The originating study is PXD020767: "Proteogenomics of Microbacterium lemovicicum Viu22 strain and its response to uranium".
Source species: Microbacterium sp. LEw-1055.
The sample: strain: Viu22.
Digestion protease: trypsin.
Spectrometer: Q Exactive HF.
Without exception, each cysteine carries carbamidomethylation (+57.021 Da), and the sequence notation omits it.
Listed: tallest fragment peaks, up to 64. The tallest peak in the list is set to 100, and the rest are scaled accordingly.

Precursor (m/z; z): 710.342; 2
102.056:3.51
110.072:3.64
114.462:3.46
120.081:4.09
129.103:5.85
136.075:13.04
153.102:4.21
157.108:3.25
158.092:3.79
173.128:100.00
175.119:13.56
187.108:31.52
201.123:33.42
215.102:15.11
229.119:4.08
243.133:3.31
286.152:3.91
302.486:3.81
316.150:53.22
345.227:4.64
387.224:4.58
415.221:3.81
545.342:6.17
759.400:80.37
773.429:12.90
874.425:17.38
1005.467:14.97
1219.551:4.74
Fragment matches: 175.119 y1, 345.227 y3, 759.400 y7, 874.425 y8, 1005.467 y9, 1219.551 y11, 201.123 b2, 316.150 b3, 415.221 b4, 157.108 y1-H2O, 158.092 y1-NH3, 173.128 a2, 387.224 a4, 187.108 internal DV-CO, 215.102 internal DV, 229.119 internal ID, 243.133 internal EL, 102.056 imm E
Hits: {"SIDVMDPTSELGR": "almost certain, 99%"}
Mods: none | Calculated monoisotopic mass: 1418.6711 Da | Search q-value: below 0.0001 | Residues whose order the peaks leave open: S1-I2, P7-E10, L11-G12